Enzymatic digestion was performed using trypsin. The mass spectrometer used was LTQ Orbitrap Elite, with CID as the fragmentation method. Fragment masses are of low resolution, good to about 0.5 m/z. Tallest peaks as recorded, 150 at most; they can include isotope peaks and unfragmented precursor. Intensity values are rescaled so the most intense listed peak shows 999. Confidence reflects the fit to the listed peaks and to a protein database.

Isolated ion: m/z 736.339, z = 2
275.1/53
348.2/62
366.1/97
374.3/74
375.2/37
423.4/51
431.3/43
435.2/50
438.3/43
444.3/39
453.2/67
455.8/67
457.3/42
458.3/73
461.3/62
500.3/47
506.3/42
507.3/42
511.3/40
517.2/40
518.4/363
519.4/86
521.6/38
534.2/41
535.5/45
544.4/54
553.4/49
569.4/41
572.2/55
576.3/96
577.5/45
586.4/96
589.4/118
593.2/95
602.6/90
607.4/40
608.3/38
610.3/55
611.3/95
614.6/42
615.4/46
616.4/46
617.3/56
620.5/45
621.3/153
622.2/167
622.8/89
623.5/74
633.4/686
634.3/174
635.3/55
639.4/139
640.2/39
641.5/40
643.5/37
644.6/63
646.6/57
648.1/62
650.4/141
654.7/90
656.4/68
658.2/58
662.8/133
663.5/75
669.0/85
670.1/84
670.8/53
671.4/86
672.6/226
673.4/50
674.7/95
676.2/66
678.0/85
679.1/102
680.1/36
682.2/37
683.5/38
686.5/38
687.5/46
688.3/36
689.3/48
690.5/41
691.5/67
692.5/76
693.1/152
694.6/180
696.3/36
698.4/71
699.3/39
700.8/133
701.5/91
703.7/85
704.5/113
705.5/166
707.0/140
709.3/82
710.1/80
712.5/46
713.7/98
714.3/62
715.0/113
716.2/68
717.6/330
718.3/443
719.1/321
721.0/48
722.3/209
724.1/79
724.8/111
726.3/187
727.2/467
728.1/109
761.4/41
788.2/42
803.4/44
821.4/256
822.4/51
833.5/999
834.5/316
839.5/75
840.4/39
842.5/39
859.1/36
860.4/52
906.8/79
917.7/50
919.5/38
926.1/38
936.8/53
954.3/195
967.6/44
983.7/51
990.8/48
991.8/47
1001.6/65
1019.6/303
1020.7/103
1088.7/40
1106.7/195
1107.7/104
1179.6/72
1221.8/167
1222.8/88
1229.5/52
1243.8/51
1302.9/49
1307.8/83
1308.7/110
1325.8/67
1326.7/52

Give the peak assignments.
[(348.2, "b3-H2O"), (366.1, "b3"), (374.3, "y3"), (435.2, "b4-H2O"), (453.2, "b4"), (461.3, "y4"), (500.3, "y5-H2O"), (518.4, "y5"), (519.4, "y5+i"), (611.3, "a5 or y11^2"), (615.4, "y6-H2O"), (621.3, "b5-H2O"), (633.4, "y6"), (634.3, "y6+i"), (639.4, "b5"), (640.2, "b5+i"), (722.3, "b6-H2O"), (727.2, "prec-H2O^2"), (821.4, "b7-H2O"), (822.4, "b7-H2O+i"), (833.5, "y8"), (834.5, "y8+i"), (839.5, "b7"), (840.4, "b7+i"), (954.3, "b8"), (1001.6, "y9-H2O"), (1019.6, "y9"), (1020.7, "y9+i"), (1088.7, "y10-H2O"), (1106.7, "y10"), (1107.7, "y10+i"), (1179.6, "b11-H2O"), (1221.8, "y11"), (1222.8, "y11+i"), (1308.7, "y12")]

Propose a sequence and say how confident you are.
YSDSWTVDGSVQK [near certain]

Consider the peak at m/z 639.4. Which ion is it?
m/z 639.4 represents b5, namely the first 5 residues (YSDSW), charge 1+.

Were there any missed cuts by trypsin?
No, none.